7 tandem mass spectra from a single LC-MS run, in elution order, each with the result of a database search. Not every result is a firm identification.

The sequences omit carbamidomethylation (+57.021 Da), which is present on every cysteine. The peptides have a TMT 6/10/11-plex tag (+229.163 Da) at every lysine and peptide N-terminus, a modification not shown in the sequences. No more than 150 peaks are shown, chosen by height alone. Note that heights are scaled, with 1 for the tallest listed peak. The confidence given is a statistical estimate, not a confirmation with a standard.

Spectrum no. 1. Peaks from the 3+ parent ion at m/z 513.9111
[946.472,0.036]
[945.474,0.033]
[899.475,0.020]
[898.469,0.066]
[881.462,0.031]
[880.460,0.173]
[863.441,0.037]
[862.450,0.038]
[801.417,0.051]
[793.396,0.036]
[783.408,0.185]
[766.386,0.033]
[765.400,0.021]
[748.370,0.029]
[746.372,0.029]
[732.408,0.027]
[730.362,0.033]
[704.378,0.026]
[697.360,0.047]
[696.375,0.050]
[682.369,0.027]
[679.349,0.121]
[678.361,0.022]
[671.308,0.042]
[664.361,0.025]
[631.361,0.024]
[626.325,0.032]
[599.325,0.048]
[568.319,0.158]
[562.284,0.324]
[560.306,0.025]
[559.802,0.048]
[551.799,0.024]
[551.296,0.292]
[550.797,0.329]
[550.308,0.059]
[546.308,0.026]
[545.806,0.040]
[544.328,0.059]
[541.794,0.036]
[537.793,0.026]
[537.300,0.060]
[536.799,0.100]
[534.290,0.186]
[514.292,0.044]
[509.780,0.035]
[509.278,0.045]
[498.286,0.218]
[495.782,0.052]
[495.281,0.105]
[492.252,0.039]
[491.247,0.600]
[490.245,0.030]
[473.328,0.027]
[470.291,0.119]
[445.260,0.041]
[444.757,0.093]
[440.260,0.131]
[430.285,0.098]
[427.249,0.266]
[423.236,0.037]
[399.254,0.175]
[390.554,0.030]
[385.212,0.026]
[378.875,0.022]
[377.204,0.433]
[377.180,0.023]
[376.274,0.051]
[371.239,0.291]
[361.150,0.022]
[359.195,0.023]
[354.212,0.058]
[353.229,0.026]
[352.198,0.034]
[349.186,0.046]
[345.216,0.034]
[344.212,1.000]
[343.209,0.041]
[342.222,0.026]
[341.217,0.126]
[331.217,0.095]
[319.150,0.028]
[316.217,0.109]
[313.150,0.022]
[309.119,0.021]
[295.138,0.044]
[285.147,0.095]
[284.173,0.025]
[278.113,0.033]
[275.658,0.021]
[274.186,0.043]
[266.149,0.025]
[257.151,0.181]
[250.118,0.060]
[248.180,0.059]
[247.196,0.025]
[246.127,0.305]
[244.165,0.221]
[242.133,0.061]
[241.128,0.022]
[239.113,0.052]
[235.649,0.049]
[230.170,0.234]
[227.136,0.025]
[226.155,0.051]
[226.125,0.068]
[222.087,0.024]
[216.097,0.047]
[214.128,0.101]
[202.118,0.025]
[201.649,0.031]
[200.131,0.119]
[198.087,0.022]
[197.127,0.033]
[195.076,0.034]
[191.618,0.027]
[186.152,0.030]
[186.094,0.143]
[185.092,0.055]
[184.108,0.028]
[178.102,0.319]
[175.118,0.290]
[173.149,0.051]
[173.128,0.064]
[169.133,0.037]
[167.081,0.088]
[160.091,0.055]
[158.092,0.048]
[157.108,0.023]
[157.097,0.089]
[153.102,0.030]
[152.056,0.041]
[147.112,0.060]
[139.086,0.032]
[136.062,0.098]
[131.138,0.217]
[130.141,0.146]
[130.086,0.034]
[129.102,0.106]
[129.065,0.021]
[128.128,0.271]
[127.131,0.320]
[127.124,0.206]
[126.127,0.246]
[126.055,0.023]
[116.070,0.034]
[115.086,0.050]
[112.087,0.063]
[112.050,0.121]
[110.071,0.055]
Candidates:
1. NM[+15.9949]APSQQS[+79.9663]PVR [99%]
Organism: Homo sapiens
Ions assigned: 175.118: y1; 274.186: y2; 371.239: y3; 344.212: b1; 491.247: b2; 562.284: b3; 746.372: b5; 157.108: y1-H2O; 158.092: y1-NH3; 353.229: y3-H2O; 354.212: y3-NH3; 440.260: y4-H3PO4; 568.319: y5-H3PO4; 696.375: y6-H3PO4; 783.408: y7-H3PO4; 880.460: y8-H3PO4; 427.249: b2-CH4SO; 498.286: b3-CH4SO; 682.369: b5-CH4SO; 316.217: a1; 534.290: a3; 295.138: int. PSQ-H2O; 313.150: int. PSQ; 112.087: immonium R-NH3; 230.170: whole tag; 126.127: reporter ion; 127.124: reporter ion; 127.131: reporter ion; 128.128: reporter ion; 130.141: reporter ion; 131.138: reporter ion; 345.216: b1+i; 492.252: b2+i; 881.462: y8-H3PO4+i

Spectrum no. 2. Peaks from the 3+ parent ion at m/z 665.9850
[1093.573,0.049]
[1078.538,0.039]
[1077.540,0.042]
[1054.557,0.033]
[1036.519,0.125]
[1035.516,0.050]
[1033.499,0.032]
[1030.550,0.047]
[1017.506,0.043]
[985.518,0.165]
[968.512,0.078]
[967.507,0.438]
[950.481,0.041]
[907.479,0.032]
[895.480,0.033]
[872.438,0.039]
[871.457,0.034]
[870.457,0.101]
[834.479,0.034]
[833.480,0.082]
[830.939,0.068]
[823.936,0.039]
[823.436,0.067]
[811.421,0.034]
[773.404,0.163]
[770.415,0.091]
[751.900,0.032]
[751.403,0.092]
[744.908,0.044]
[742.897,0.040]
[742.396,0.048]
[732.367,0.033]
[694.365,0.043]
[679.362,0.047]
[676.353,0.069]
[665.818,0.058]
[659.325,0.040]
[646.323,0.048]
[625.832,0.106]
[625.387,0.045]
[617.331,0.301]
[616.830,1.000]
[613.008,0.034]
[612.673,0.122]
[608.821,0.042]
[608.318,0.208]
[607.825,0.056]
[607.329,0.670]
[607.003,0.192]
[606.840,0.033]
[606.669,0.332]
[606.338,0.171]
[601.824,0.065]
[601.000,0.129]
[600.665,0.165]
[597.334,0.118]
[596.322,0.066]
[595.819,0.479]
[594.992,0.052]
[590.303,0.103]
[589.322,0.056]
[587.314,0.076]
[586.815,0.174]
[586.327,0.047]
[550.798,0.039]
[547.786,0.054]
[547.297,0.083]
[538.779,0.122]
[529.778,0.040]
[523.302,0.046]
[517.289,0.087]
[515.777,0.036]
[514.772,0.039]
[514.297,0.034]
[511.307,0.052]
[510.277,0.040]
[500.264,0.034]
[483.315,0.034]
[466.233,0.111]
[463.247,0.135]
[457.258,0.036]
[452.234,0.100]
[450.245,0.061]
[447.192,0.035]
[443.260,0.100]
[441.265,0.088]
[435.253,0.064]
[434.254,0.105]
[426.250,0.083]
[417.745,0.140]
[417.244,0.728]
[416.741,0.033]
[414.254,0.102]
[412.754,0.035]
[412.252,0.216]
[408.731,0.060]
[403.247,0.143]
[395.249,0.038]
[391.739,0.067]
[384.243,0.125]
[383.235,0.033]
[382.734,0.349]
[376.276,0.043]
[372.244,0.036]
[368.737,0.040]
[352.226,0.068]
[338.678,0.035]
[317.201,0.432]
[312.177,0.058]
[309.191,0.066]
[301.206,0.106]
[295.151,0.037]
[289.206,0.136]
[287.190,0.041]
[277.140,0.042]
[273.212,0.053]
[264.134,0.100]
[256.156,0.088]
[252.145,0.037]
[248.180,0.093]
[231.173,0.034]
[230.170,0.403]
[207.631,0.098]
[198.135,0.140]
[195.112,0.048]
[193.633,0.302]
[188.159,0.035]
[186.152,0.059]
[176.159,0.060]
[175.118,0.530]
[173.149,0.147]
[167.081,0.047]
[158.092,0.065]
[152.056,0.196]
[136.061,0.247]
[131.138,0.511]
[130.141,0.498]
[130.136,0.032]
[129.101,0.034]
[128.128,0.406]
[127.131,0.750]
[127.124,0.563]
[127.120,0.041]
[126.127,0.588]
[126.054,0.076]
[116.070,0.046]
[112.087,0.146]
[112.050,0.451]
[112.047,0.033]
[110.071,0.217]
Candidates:
1. SPPPRS[+79.9663]PPPS[+79.9663]PPTHR [99%]
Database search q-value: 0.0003
Organism: Homo sapiens
Ions assigned: 175.118: y1; 312.177: y2; 510.277: y4; 607.329: y5; 317.201: b1; 414.254: b2; 511.307: b3; 382.734: b5(2+); 466.233: b6(2+); 158.092: y1-NH3; 295.151: y2-NH3; 589.322: y5-H2O; 590.303: y5-NH3; 676.353: y6-H3PO4; 338.678: y6-H3PO4(2+); 773.404: y7-H3PO4; 870.457: y8-H3PO4; 967.507: y9-H3PO4; 833.480: b6-H3PO4; 417.244: b6-H3PO4(2+); 514.297: b8-H3PO4(2+); 646.323: b10-H3PO4(2+); 289.206: a1; 483.315: a3; 110.071: immonium H; 112.087: immonium R-NH3; 230.170: whole tag; 126.127: reporter ion; 127.120: reporter ion; 127.124: reporter ion; 127.131: reporter ion; 128.128: reporter ion; 130.136: reporter ion; 130.141: reporter ion; 131.138: reporter ion; 231.173: whole tag+i; 383.235: b5(2+)+i; 417.745: b6-H3PO4(2+)+i; 834.479: b6-H3PO4+i; 871.457: y8-H3PO4+i; 968.512: y9-H3PO4+i

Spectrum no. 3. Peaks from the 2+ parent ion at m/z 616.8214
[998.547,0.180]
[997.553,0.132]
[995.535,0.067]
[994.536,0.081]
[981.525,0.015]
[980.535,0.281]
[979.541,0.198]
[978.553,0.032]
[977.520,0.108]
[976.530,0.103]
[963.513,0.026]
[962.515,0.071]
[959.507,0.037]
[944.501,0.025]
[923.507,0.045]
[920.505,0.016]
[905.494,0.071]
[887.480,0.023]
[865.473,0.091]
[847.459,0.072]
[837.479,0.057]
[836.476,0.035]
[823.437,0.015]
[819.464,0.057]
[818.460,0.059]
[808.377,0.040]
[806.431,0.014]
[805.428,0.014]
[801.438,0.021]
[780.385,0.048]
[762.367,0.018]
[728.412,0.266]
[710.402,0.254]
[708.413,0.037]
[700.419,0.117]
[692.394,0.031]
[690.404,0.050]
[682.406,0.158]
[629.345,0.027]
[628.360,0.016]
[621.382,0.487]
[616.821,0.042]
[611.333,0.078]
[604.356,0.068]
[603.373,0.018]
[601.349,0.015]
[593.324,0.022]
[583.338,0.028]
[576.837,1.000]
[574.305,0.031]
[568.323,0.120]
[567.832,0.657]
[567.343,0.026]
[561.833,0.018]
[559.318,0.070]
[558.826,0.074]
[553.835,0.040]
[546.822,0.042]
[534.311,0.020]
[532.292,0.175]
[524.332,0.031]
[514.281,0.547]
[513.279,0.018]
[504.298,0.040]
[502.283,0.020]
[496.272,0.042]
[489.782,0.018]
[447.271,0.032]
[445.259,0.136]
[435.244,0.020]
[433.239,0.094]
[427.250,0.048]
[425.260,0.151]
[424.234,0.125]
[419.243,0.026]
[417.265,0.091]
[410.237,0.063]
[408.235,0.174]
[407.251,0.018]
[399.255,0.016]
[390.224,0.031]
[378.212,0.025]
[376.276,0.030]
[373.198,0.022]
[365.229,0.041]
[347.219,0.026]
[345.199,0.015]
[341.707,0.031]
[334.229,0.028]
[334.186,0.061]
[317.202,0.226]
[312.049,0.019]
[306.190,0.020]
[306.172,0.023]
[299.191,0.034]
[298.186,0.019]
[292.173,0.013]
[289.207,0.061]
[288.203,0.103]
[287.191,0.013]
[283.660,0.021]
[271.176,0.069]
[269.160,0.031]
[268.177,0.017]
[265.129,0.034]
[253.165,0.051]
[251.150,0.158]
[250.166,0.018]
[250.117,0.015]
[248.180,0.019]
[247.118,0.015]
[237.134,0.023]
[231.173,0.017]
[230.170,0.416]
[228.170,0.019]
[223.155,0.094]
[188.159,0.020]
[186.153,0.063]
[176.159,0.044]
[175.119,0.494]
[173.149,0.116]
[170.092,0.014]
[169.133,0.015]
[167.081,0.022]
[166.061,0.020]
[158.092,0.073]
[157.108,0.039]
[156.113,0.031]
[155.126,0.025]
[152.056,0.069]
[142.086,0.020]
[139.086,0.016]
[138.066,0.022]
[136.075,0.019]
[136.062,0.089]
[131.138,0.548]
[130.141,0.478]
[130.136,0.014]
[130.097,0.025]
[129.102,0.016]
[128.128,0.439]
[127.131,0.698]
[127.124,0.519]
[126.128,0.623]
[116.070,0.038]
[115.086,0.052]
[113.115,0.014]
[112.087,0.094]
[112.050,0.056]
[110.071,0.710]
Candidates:
1. SQS[+79.9663]PVHLR [99%]
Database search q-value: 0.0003
Organism: Homo sapiens
Ions assigned: 175.119: y1; 288.203: y2; 425.260: y3; 524.332: y4; 621.382: y5; 317.202: b1; 445.259: b2; 808.377: b5; 157.108: y1-H2O; 158.092: y1-NH3; 271.176: y2-NH3; 407.251: y3-H2O; 408.235: y3-NH3; 604.356: y5-NH3; 690.404: y6-H3PO4; 818.460: y7-H3PO4; 427.250: b2-H2O; 514.281: b3-H3PO4; 611.333: b4-H3PO4; 710.402: b5-H3PO4; 847.459: b6-H3PO4; 424.234: b6-H3PO4(2+); 417.265: a2; 780.385: a5; 567.832: p-H3PO4(2+); 616.821: p(2+); 223.155: int. HL-CO; 237.134: int. VH; 251.150: int. HL; 334.186: int. PVH; 447.271: int. PVHL; 110.071: immonium H; 112.087: immonium R-NH3; 230.170: whole tag; 126.128: reporter ion; 127.124: reporter ion; 127.131: reporter ion; 128.128: reporter ion; 130.136: reporter ion; 130.141: reporter ion; 131.138: reporter ion; 231.173: whole tag+i; 819.464: y7-H3PO4+i

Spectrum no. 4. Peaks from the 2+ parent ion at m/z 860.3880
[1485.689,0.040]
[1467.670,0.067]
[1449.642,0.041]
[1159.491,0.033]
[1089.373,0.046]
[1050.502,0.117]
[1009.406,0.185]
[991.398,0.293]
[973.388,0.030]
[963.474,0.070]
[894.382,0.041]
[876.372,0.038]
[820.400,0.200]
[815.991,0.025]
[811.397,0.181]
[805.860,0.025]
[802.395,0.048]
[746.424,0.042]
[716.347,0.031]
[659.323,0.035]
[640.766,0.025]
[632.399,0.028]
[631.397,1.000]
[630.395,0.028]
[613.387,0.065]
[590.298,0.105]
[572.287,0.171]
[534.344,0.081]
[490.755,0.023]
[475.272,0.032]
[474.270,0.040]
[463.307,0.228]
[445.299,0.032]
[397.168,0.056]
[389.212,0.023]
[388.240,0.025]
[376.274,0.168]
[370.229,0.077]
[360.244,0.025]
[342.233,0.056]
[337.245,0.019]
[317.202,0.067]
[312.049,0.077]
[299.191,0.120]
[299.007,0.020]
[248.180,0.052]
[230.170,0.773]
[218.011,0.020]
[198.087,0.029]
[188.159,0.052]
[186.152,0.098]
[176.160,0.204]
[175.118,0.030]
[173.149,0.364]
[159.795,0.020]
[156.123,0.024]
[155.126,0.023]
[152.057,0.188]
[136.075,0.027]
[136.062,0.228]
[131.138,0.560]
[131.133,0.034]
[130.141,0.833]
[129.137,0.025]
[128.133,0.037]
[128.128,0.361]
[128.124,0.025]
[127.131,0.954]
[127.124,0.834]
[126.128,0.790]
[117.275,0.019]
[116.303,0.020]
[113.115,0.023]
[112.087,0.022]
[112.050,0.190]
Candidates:
1. SAS[+79.9663]DSGCDPASK [40%]
2. S[+79.9663]ASDSGCDPASK [35%]
3. SASDS[+79.9663]GCDPASK [25%]
The doubt is over which residue is modified.
Organism: Homo sapiens
Ions assigned for the first candidate: 376.274: y1; 463.307: y2; 534.344: y3; 631.397: y4; 746.424: y5; 963.474: y7; 1050.502: y8; 317.202: b1; 388.240: b2; 1089.373: b8; 445.299: y2-H2O; 613.387: y4-H2O; 370.229: b2-H2O; 572.287: b4-H3PO4; 659.323: b5-H3PO4; 716.347: b6-H3PO4; 876.372: b7-H3PO4; 991.398: b8-H3PO4; 1159.491: b10-H3PO4; 360.244: a2; 811.397: p-H3PO4(2+); 230.170: whole tag; 126.128: reporter ion; 127.124: reporter ion; 127.131: reporter ion; 128.124: reporter ion; 128.128: reporter ion; 128.133: reporter ion; 129.137: reporter ion; 130.141: reporter ion; 131.133: reporter ion; 131.138: reporter ion; 632.399: y4+i

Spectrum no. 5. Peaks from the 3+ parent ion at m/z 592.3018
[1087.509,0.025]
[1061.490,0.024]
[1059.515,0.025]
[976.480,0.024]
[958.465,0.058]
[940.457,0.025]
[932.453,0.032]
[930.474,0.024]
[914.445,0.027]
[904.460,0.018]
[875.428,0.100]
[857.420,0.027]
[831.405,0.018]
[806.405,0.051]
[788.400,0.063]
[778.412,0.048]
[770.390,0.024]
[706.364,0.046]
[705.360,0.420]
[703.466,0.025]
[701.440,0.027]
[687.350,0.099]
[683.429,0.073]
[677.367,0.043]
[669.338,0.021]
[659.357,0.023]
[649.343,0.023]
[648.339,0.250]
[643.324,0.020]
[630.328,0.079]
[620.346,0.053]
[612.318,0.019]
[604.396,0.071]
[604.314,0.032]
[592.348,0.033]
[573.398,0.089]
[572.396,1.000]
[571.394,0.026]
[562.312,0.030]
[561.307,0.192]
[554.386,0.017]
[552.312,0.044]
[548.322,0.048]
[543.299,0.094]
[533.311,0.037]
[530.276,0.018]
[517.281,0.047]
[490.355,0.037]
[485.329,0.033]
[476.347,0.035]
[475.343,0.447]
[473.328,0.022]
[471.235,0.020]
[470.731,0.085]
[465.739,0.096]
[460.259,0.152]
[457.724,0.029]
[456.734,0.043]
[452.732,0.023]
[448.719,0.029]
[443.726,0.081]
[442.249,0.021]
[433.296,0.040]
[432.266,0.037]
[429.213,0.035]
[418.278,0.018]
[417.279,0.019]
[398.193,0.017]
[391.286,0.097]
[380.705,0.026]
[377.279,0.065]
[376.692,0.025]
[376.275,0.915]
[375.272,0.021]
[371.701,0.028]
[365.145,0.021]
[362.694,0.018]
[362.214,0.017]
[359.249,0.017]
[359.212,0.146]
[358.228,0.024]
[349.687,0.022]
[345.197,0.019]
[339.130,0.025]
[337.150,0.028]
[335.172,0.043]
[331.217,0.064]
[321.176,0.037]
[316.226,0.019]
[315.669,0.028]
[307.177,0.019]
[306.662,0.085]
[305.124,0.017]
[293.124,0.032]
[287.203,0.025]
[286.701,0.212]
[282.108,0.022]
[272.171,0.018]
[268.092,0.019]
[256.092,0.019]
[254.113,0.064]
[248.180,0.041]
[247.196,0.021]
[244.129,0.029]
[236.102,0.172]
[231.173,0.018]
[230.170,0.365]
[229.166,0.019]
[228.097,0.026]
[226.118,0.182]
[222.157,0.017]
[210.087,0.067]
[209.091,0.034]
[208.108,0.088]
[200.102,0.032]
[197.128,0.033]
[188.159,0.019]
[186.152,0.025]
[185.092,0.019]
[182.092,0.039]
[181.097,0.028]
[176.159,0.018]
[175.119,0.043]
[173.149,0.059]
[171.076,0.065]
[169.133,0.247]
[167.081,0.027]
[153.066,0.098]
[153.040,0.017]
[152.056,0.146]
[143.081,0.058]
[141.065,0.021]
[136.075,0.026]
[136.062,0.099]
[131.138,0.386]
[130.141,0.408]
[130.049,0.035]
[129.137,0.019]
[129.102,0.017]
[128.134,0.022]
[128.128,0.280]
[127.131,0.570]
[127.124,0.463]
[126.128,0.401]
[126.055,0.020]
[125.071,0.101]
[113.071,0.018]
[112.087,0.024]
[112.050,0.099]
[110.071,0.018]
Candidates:
1. ETTSGTS[+79.9663]TEPVK [75%]
2. ETTSGTST[+79.9663]EPVK [20%]
The doubt is over which residue is modified.
Organism: Homo sapiens
Ions assigned for the first candidate: 376.275: y1; 475.343: y2; 572.396: y3; 286.701: y3(2+); 701.440: y4; 359.212: b1; 460.259: b2; 561.307: b3; 648.339: b4; 705.360: b5; 806.405: b6; 359.249: y1-NH3; 554.386: y3-H2O; 683.429: y4-H2O; 442.249: b2-H2O; 543.299: b3-H2O; 630.328: b4-H2O; 687.350: b5-H2O; 788.400: b6-H2O; 875.428: b7-H3PO4; 976.480: b8-H3PO4; 331.217: a1; 432.266: a2; 533.311: a3; 620.346: a4; 677.367: a5; 778.412: a6; 169.133: int. PV-CO; 197.128: int. PV; 230.170: whole tag; 126.128: reporter ion; 127.124: reporter ion; 127.131: reporter ion; 128.128: reporter ion; 128.134: reporter ion; 129.137: reporter ion; 130.141: reporter ion; 131.138: reporter ion; 231.173: whole tag+i; 287.203: y3(2+)+i; 377.279: y1+i; 476.347: y2+i; 562.312: b3+i; 573.398: y3+i; 649.343: b4+i; 706.364: b5+i

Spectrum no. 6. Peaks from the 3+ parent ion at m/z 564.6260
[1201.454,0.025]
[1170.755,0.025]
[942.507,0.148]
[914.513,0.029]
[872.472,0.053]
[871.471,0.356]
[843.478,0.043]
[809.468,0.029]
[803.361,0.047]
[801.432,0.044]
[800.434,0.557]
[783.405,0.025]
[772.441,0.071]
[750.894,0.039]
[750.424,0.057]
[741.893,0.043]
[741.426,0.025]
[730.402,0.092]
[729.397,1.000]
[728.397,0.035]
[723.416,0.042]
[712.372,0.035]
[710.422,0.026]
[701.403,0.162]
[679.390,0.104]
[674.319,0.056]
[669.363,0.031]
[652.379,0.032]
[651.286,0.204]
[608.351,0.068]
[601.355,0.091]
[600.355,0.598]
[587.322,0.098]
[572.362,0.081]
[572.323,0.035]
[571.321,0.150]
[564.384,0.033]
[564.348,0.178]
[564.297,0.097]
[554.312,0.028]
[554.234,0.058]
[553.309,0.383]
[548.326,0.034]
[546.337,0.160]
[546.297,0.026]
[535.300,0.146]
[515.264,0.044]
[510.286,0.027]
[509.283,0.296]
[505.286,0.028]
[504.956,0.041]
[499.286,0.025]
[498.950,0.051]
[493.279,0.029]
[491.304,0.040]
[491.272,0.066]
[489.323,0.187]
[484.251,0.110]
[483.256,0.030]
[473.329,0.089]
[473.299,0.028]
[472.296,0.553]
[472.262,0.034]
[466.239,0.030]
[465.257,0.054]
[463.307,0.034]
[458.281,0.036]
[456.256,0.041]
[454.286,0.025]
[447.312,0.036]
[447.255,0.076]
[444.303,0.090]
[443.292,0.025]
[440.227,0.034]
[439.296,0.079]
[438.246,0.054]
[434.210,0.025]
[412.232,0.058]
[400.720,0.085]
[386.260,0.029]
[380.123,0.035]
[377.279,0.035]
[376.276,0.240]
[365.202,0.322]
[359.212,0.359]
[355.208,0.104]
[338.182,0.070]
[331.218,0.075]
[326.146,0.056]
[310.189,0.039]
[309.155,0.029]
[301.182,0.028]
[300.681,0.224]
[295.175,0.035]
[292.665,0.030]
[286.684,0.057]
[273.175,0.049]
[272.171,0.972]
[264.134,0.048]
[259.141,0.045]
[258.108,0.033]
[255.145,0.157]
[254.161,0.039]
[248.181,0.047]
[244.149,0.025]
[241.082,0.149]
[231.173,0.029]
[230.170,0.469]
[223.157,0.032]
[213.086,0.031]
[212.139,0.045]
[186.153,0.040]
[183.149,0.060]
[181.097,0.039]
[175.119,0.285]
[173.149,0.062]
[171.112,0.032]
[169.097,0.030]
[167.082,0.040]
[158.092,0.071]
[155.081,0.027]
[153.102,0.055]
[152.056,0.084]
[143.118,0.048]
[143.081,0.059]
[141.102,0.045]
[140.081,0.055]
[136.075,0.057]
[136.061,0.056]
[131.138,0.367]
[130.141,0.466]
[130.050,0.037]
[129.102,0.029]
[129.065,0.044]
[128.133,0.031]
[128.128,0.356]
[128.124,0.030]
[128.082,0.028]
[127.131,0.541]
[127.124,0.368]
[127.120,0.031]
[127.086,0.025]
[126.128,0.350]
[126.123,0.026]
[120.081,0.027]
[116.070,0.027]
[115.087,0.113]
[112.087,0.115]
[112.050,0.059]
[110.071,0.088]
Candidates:
1. ELQEAAAVPTT[+79.9663]PR [95%]
Organism: Homo sapiens
Ions assigned: 175.119: y1; 272.171: y2; 554.234: y4; 651.286: y5; 326.146: y5(2+); 359.212: b1; 472.296: b2; 600.355: b3; 729.397: b4; 800.434: b5; 871.471: b6; 942.507: b7; 158.092: y1-NH3; 254.161: y2-H2O; 255.145: y2-NH3; 355.208: y3-H3PO4; 456.256: y4-H3PO4; 553.309: y5-H3PO4; 652.379: y6-H3PO4; 723.416: y7-H3PO4; 454.286: b2-H2O; 712.372: b4-NH3; 783.405: b5-NH3; 331.218: a1; 444.303: a2; 572.362: a3; 701.403: a4; 772.441: a5; 843.478: a6; 914.513: a7; 115.087: int. AA-CO; 143.081: int. AA; 143.118: int. AV-CO; 171.112: int. AV; 258.108: int. QE; 380.123: int. PTT[+79.9663]; 112.087: immonium R-NH3; 230.170: whole tag; 126.123: reporter ion; 126.128: reporter ion; 127.120: reporter ion; 127.124: reporter ion; 127.131: reporter ion; 128.124: reporter ion; 128.128: reporter ion; 128.133: reporter ion; 130.141: reporter ion; 131.138: reporter ion; 231.173: whole tag+i; 273.175: y2+i; 473.299: b2+i; 554.312: y5-H3PO4+i; 601.355: b3+i; 730.402: b4+i; 801.432: b5+i; 872.472: b6+i

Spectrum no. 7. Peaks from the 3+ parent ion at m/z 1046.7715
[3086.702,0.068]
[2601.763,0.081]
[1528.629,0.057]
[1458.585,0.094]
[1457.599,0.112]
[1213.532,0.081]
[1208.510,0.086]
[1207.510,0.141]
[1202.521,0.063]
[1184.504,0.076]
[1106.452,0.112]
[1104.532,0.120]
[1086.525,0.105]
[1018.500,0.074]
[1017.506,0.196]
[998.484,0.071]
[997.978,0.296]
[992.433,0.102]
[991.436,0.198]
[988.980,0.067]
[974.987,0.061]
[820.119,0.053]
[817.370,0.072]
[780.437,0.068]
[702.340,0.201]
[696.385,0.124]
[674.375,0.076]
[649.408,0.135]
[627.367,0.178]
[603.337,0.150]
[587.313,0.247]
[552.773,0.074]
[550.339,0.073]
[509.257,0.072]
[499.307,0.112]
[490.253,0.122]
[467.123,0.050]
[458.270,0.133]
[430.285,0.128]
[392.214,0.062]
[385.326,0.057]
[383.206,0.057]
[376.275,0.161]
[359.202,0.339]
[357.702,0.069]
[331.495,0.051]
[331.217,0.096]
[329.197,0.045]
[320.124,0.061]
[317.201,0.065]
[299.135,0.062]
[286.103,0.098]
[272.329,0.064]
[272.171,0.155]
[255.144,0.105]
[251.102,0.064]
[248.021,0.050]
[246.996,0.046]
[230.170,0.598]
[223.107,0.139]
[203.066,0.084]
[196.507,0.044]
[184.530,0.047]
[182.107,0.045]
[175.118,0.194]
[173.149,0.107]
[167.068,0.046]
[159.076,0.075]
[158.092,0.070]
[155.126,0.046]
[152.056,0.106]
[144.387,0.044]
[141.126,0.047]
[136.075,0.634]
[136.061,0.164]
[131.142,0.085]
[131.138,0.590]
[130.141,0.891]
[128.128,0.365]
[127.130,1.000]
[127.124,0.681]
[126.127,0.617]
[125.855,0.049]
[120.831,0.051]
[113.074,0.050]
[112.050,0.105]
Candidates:
1. SIS[+79.9663]QSSTDSYSSAASYTDSSDDEVSPR [85%]
2. SISQS[+79.9663]STDSYSSAASYTDSSDDEVSPR [15%]
The doubt is over which residue is modified.
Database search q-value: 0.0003
Organism: Homo sapiens
Ions assigned for the first candidate: 175.118: y1; 272.171: y2; 359.202: y3; 458.270: y4; 587.313: y5; 702.340: y6; 817.370: y7; 991.436: y9; 1106.452: y10; 1207.510: y11; 1457.599: y13; 1528.629: y14; 317.201: b1; 430.285: b2; 1202.521: b9; 158.092: y1-NH3; 255.144: y2-NH3; 499.307: b3-H3PO4; 627.367: b4-H3PO4; 1017.506: b8-H3PO4; 1104.532: b9-H3PO4; 1184.504: b9-H2O; 159.076: int. SA; 203.066: int. DS; 223.107: int. SY-CO; 251.102: int. SY; 136.075: immonium Y; 230.170: whole tag; 126.127: reporter ion; 127.124: reporter ion; 127.130: reporter ion; 128.128: reporter ion; 130.141: reporter ion; 131.138: reporter ion; 131.142: reporter ion; 992.433: y9+i; 1018.500: b8-H3PO4+i; 1208.510: y11+i

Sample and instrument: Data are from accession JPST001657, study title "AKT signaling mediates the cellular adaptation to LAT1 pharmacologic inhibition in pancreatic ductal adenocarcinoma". The sample comes from Homo sapiens. Protease: trypsin. Acquisition was done on Q Exactive.